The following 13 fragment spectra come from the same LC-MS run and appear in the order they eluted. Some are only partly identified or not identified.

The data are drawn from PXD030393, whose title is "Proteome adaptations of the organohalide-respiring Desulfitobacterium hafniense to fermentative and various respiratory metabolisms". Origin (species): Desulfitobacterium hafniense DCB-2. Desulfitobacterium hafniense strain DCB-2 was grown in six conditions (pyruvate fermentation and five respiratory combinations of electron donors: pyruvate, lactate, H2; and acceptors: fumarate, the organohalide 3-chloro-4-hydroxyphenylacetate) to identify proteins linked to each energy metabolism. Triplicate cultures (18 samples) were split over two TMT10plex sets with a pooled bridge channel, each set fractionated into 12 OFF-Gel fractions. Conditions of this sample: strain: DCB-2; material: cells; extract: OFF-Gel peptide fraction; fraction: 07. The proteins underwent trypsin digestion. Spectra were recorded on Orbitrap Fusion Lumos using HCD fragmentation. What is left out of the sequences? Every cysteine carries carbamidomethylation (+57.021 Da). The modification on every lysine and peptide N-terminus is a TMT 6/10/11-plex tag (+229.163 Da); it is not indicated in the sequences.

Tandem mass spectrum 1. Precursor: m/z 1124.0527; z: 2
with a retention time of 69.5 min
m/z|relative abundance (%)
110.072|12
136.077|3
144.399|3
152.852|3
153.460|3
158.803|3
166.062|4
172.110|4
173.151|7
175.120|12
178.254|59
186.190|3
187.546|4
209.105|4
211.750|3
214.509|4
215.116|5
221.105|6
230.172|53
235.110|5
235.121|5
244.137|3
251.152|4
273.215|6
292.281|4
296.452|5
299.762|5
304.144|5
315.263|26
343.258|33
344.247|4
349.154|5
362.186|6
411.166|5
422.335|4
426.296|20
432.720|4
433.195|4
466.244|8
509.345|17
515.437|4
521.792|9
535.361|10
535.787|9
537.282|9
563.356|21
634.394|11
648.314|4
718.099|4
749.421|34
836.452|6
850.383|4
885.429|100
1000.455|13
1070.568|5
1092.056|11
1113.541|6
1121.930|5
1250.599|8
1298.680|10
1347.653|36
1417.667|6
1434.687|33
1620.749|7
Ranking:
1. LM[Oxidation]HADSPHLDGQYASFGR	very likely
2. LMH[Oxidation]ADSPHLDGQYASFGR	long shot
Positional isomers that this scan does not fully resolve.
Error: +7.4 ppm
Termini: one end was not made by the enzyme
Assignments, assuming the first:
110.072 imm H
136.077 imm Y
175.120 y1
209.105 int. HA
215.116 y2-NH3
230.172 whole tag
235.110 int. YA
235.121 int. PH
251.152 int. HL
315.263 a1
343.258 b1
349.154 int. GQY
362.186 y3-NH3
411.166 int. HADS
426.296 b2-CH4SO
466.244 y4
537.282 y5
563.356 b3-CH4SO
634.394 b4-CH4SO
648.314 int. PHLDGQ
749.421 b5-CH4SO
836.452 b6-CH4SO
885.429 y8
1000.455 y9
1070.568 b8-CH4SO
1092.056 precursor-CH4SO^2
1113.541 y10
1250.599 y11
1298.680 b10-CH4SO
1347.653 y12
1417.667 y13-NH3
1434.687 y13
1620.749 y15

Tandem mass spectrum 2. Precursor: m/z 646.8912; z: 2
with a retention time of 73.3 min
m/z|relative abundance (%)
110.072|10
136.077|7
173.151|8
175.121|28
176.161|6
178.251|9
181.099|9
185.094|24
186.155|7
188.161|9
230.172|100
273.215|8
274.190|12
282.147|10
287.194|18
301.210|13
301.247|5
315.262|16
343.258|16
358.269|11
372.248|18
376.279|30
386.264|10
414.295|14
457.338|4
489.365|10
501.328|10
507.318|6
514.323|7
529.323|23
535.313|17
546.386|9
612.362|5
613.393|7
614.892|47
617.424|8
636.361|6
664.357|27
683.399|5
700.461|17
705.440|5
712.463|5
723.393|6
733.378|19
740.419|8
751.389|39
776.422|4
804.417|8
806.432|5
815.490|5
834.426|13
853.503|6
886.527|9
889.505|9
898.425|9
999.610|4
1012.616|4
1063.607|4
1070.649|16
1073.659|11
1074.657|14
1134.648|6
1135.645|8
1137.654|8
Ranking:
1. LADM[Oxidation]AGLK	very likely
Error: +8.0 ppm
Assignments:
230.172 whole tag
315.262 a1
343.258 b1
358.269 y1-H2O
376.279 y1
414.295 b2
489.365 y2
501.328 a3
529.323 b3
546.386 y3
612.362 b4-CH4SO
614.892 precursor-CH4SO^2
617.424 y4
683.399 b5-CH4SO
700.461 y5-CH4SO
740.419 b6-CH4SO
776.422 a6
804.417 b6
815.490 y6-CH4SO
853.503 b7-CH4SO
886.527 y7-CH4SO

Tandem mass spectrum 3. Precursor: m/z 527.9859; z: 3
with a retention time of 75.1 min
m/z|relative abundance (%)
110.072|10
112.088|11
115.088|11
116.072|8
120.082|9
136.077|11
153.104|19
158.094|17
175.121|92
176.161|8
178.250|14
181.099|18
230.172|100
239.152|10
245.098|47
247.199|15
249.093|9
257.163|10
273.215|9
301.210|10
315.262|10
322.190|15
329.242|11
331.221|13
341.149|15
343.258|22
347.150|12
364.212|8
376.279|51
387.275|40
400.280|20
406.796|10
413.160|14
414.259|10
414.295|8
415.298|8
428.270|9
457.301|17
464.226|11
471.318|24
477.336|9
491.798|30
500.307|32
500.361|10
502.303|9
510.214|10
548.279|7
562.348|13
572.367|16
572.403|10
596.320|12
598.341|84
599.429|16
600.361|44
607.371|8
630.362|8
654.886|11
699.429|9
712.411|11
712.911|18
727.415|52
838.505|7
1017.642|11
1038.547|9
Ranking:
1. LQQ[Deamidated]VRPQDIVR	near certain
Error: +9.9 ppm
Assignments:
112.088 imm R-NH3
158.094 y1-NH3
175.121 y1
230.172 whole tag
257.163 y2-NH3
315.262 a1
341.149 int. PQD
343.258 b1
364.212 y6^2
387.275 y3
428.270 b5^2
471.318 b2
491.798 y8^2
502.303 y4
572.367 a3
598.341 b8^2
600.361 b3
630.362 y5
654.886 b9^2
699.429 b4
727.415 y6
838.505 b5-NH3

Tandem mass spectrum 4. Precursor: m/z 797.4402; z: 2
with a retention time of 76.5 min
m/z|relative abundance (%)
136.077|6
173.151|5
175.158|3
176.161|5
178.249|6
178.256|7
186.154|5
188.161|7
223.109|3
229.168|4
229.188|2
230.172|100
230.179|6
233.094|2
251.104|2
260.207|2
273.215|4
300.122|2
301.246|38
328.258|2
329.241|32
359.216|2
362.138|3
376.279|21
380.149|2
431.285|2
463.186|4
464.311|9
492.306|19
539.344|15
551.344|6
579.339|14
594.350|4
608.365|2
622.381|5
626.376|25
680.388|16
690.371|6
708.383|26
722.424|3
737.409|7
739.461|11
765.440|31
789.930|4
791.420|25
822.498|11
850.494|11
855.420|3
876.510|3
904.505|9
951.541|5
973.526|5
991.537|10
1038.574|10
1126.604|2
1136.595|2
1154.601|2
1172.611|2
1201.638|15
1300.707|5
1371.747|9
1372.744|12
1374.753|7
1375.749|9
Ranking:
1. VYSEM[Oxidation]ISYK	near certain
Error: +8.3 ppm
Termini: one end was not made by the enzyme
Assignments:
136.077 imm Y
230.172 whole tag
301.246 a1
329.241 b1
362.138 int. YSE-H2O
376.279 y1
380.149 int. YSE
464.311 a2
492.306 b2
539.344 y2
551.344 a3
579.339 b3
608.365 y3-H2O
626.376 y3
680.388 a4
690.371 b4-H2O
708.383 b4
739.461 y4
765.440 precursor-CH4SO^2
791.420 b5-CH4SO
822.498 y5-CH4SO
855.420 b5
904.505 b6-CH4SO
951.541 y6-CH4SO
991.537 b7-CH4SO
1038.574 y7-CH4SO
1154.601 b8-CH4SO
1201.638 y8-CH4SO

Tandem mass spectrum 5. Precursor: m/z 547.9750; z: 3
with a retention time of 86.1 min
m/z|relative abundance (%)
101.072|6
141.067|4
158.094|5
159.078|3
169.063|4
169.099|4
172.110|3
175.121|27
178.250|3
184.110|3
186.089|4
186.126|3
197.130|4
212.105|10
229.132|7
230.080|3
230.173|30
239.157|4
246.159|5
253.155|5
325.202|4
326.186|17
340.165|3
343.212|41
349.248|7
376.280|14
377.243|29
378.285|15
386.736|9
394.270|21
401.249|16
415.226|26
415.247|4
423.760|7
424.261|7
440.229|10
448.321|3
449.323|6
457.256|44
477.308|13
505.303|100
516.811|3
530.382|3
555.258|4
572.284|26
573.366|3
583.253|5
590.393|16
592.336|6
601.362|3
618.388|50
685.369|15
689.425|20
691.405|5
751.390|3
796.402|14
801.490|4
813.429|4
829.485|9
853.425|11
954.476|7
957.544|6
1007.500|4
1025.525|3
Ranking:
1. FQLAT[Dehydrated]GQLDNPAR	very likely
Error: +11.8 ppm
Assignments:
101.072 imm Q
141.067 int. T[Dehydrated]G
158.094 y1-NH3
169.099 int. PA
172.110 y3^2
175.121 y1
184.110 int. NP-CO
186.089 int. GQ
212.105 int. NP
229.132 y4^2
230.080 int. DN
230.173 whole tag
246.159 y2
325.202 y3-H2O
326.186 y3-NH3
340.165 int. AT[Dehydrated]GQ
343.212 y3
349.248 a1
377.243 b1
440.229 y4-NH3
457.256 y4
477.308 a2
505.303 b2
555.258 y5-NH3
572.284 y5
590.393 a3
601.362 b3-NH3
618.388 b3
685.369 y6
689.425 b4
796.402 y7-NH3
801.490 a6
813.429 y7
829.485 b6
853.425 y8-NH3
957.544 b7
1007.500 y10-NH3

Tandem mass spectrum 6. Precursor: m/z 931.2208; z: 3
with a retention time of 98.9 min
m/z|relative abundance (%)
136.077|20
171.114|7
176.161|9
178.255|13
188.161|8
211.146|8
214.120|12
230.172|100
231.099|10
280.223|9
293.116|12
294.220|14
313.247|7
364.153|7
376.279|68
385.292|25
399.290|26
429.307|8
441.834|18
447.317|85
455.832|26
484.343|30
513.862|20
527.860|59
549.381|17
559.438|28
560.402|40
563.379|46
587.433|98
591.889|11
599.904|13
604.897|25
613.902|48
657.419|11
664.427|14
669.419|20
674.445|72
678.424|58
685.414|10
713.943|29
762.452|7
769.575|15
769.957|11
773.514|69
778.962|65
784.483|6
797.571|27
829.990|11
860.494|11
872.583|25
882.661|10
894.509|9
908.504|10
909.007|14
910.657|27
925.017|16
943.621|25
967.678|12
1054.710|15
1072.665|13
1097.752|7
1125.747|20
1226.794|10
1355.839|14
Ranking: none found

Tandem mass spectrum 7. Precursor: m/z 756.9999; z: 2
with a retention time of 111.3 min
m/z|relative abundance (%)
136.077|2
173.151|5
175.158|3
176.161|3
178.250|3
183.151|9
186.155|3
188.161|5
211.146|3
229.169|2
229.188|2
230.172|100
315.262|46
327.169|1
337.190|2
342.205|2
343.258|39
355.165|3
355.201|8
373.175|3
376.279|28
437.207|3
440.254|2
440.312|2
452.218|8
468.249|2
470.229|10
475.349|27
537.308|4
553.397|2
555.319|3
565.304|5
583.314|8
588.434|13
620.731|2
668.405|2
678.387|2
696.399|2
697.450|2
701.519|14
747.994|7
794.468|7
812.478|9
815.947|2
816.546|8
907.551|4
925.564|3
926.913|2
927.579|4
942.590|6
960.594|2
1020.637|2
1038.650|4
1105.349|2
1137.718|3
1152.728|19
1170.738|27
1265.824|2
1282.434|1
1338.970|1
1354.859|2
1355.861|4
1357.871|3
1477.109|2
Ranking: no peptide assigned

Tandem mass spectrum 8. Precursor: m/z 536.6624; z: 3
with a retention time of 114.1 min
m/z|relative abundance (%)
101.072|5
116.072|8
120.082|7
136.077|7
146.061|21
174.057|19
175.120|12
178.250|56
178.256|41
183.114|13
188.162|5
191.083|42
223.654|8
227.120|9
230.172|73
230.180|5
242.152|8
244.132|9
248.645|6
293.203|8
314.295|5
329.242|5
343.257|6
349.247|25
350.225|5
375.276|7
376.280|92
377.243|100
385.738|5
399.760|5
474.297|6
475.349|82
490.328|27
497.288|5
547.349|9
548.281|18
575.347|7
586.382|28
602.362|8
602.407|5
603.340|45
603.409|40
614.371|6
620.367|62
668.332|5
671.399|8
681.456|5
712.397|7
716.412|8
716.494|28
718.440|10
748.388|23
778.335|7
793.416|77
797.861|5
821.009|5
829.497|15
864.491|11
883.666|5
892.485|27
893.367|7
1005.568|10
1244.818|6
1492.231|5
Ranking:
1. FPEW[Trp->Kynurenin]VLQVK	very likely
Error: +10.3 ppm
Assignments:
101.072 imm Q
120.082 imm F
230.172 whole tag
242.152 int. LQ
349.247 a1
376.280 y1
377.243 b1
474.297 b2
475.349 y2
575.347 a3
586.382 y3-NH3
603.340 b3
603.409 y3
716.494 y4
793.416 b4
864.491 a5
892.485 b5
1005.568 b6

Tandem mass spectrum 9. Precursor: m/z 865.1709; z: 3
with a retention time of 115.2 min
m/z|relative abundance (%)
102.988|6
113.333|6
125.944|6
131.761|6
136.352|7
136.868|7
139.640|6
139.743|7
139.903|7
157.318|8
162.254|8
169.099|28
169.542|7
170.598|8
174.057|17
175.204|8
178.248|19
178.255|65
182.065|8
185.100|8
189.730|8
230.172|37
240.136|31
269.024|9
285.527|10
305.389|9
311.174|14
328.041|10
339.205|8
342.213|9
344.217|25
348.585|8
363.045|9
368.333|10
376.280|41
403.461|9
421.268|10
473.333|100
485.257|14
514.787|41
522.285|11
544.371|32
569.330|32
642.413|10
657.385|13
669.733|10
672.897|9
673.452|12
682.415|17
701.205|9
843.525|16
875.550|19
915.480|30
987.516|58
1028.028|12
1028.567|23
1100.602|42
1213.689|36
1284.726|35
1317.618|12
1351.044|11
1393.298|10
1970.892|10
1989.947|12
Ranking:
1. NPQISW[Dioxidation]ILAPAAVQGELAPK	very likely
Error: +8.8 ppm
Assignments:
230.172 whole tag
240.136 int. APA
311.174 int. APAA
339.205 int. PQI
344.217 b1
376.280 y1
473.333 y2
544.371 y3
569.330 b3
682.415 b4
843.525 y6
987.516 b6
1100.602 b7
1213.689 b8
1284.726 b9

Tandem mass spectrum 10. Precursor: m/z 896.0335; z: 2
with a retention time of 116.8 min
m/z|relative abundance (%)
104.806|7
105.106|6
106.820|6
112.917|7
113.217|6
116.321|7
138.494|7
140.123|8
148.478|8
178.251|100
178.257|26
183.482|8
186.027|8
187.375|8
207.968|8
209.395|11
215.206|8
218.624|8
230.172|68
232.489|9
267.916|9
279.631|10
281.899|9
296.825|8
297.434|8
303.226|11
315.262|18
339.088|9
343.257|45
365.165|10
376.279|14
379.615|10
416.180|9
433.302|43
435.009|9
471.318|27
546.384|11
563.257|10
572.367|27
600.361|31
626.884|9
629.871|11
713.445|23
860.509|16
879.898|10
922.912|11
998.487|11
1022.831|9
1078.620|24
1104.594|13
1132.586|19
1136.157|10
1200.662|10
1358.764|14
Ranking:
1. LQEISNW[Dioxidation]LIGK	very likely
Error: +10.1 ppm
Assignments:
230.172 whole tag
315.262 a1
343.257 b1
376.279 y1
433.302 y2
471.318 b2
546.384 y3
572.367 a3
600.361 b3
713.445 b4
860.509 y5-NH3
1078.620 y7
1104.594 a7
1132.586 b7
1358.764 b9

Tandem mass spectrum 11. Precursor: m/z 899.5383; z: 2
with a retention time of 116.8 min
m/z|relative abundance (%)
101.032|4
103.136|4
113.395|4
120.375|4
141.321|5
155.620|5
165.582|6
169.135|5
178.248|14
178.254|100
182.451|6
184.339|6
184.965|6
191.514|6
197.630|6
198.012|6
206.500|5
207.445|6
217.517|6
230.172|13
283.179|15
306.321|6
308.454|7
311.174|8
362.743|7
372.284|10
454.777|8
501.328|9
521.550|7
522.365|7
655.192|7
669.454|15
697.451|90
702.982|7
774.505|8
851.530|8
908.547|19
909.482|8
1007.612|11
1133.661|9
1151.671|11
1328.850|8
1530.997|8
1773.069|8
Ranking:
1. GITPVPGGVGSVTTTIL	very likely
Error: +9.4 ppm
Termini: one end was not made by the enzyme
Assignments:
230.172 whole tag
311.174 int. VPGG
372.284 a2
501.328 b3
669.454 a5
697.451 b5
851.530 b7
908.547 b8
1007.612 b9
1133.661 b11-H2O
1151.671 b11

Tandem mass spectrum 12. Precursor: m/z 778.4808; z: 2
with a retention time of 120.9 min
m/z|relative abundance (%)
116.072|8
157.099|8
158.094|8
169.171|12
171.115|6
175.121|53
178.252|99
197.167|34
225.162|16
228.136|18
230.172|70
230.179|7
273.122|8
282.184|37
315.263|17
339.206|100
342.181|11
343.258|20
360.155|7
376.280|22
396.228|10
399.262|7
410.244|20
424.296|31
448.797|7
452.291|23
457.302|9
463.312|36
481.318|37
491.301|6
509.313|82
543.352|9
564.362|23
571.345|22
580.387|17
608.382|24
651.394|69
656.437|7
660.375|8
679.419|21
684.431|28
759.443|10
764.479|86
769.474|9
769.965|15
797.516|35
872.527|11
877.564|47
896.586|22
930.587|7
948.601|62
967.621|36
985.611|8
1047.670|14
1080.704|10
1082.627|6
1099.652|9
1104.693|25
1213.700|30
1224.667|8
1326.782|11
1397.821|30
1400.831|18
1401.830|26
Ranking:
1. INNLLVAIVSDR	near certain
Error: +11.2 ppm
Termini: one end was not made by the enzyme
Assignments:
158.094 y1-NH3
175.121 y1
230.172 whole tag
273.122 y2-NH3
315.263 a1
342.181 int. NNL
343.258 b1
360.155 y3-NH3
457.302 b2
543.352 a3
571.345 b3
656.437 a4
660.375 y6
684.431 b4
759.443 y7
769.474 precursor-H2O^2
769.965 precursor-NH3^2
797.516 b5
872.527 y8
896.586 b6
967.621 b7
985.611 y9
1080.704 b8
1082.627 y10-NH3
1099.652 y10
1213.700 y11

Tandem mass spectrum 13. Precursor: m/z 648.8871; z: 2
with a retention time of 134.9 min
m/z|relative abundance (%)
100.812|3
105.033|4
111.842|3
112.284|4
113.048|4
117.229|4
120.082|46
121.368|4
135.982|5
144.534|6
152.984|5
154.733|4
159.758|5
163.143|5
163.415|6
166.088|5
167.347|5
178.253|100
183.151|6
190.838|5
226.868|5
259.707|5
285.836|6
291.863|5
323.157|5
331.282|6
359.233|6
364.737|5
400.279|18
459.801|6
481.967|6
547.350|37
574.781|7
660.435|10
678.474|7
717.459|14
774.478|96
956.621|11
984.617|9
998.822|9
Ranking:
1. VAFLGGPLFF	near certain
Error: +8.9 ppm
Termini: one end was not made by the enzyme
Assignments:
120.082 imm F
166.088 y1
400.279 b2
547.350 b3
660.435 b4
717.459 b5
774.478 b6
956.621 a8
984.617 b8